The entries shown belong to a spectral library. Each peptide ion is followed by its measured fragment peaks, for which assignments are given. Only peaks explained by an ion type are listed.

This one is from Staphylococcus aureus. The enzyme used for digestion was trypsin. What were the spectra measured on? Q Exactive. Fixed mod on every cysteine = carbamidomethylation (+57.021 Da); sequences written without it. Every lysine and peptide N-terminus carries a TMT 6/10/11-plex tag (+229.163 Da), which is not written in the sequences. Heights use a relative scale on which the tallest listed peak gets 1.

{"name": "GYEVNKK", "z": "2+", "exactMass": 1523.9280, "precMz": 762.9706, "mass_to_charge": [230.1703, 259.1968, 287.1916, 376.2761, 422.2606, 450.2545, 473.8252, 538.3488, 551.3013, 575.3370, 579.2977, 619.8777, 650.3738, 678.3673, 733.5345, 792.4098, 830.5503, 847.5768, 946.6440, 1075.6848, 1121.6670, 1149.6652, 1238.7500], "y": [1.000, 0.034, 0.185, 0.233, 0.109, 0.156, 0.104, 0.059, 0.093, 0.068, 0.392, 0.079, 0.038, 0.134, 0.166, 0.137, 0.040, 0.243, 0.237, 0.133, 0.042, 0.133, 0.113], "assignment": ["tag ion", "a1", "b1", "y1", "a2", "b2", "y4^2", "y5^2", "a3", "b6^2", "b3", "y6^2", "a4", "b4", "y2", "b5", "y3-NH3", "y3", "y4", "y5", "a6", "b6", "y6"]}
Probability correct: 99%